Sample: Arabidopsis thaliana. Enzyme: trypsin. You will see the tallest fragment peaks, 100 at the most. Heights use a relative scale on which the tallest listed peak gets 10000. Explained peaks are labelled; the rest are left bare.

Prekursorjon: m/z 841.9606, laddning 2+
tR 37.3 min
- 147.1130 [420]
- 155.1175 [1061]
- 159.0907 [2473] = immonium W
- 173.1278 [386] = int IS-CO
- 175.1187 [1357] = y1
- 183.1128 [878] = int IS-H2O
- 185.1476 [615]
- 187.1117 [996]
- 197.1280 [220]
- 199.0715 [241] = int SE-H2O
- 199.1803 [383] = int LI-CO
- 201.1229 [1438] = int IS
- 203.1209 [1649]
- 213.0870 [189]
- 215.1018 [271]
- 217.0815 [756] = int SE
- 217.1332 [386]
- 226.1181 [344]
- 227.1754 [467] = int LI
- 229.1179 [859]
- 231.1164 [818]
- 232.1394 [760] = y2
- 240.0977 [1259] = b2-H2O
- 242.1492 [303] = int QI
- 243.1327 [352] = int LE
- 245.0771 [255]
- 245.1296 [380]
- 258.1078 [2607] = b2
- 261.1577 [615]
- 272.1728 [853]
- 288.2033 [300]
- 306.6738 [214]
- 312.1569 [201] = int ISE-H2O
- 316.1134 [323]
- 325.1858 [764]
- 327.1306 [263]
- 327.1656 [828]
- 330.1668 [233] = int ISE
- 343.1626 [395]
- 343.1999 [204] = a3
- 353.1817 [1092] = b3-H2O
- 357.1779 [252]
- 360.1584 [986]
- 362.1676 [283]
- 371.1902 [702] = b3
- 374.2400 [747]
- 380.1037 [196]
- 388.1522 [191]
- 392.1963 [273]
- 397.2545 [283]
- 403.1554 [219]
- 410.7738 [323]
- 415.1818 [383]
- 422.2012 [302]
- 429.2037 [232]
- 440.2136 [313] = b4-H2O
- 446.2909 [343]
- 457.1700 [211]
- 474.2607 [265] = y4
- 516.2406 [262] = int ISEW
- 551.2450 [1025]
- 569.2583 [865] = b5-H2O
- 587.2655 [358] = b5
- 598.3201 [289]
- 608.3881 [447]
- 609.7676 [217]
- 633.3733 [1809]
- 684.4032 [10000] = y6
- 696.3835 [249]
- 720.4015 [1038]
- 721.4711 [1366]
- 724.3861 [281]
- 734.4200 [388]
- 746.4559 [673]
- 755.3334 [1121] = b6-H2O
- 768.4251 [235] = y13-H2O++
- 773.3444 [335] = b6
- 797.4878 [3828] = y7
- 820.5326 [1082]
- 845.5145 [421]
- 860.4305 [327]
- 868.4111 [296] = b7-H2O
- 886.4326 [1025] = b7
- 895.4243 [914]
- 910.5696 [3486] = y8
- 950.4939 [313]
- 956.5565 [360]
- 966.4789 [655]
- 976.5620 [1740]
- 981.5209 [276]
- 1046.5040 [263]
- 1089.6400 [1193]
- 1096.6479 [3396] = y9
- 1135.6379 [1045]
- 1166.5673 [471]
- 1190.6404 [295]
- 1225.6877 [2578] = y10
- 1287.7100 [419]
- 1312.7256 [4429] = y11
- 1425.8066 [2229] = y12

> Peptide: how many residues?
14 residues in total.

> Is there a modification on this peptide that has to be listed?
No, there is none to report.

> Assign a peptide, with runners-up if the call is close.
EQISEWLIPLLEGR - 0.99